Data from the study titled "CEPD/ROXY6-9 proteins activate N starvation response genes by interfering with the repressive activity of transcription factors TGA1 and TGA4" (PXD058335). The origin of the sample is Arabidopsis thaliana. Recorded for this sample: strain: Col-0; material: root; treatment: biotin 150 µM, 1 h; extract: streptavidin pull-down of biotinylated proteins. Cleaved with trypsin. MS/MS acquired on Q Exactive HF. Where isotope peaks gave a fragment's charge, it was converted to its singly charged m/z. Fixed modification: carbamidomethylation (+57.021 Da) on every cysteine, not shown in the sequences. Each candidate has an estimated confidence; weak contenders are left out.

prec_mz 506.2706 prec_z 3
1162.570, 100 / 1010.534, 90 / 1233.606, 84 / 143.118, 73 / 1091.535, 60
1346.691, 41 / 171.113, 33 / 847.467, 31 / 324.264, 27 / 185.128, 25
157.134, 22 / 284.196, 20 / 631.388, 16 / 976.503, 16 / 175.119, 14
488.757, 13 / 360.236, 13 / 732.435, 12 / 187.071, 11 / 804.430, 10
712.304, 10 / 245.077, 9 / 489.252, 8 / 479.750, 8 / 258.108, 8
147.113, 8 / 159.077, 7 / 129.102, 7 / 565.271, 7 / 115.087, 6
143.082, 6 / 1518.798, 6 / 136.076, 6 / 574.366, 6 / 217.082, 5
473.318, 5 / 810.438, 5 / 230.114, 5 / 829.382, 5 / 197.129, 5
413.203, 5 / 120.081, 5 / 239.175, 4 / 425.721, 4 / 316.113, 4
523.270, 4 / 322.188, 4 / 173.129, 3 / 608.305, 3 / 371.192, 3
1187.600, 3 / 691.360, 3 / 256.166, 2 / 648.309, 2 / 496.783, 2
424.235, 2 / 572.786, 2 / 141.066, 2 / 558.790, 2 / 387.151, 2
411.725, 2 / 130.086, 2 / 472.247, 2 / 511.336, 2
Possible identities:
1. GILAADES(+27.99)TGTIGKR, probable
Elemental formula: C63H109N19O24 | Cleavages seen: 12 of 14 | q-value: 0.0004 | Residues whose order the peaks leave open: G1-I2, G13-K14
Explained peaks:
* 115.09 = internal AA-CO
* 141.07 = internal TG-H2O
* 143.08 = internal AA
* 143.12 = a2
* 157.13 = internal LA-CO
* 159.08 = internal TG
* 171.11 = b2
* 175.12 = y1
* 185.13 = internal LA
* 187.07 = internal AD
* 217.08 = internal S(+27.99)T
* 245.08 = internal DE
* 256.17 = internal LAA
* 258.11 = internal AAD
* 284.20 = b3
* 316.11 = internal ADE
* 360.24 = y3
* 371.19 = internal LAAD
* 387.15 = internal AADE
* 424.24 = y8²⁺
* 473.32 = y4
* 479.75 = y9-H2O²⁺
* 488.76 = y9²⁺
* 572.79 = y11-H2O²⁺
* 574.37 = y5
* 608.31 = y12-H2O²⁺
* 631.39 = y6
* 732.44 = y7
* 847.47 = y8
* 976.50 = y9
* 1091.54 = y10
* 1162.57 = y11
* 1233.61 = y12
* 1346.69 = y13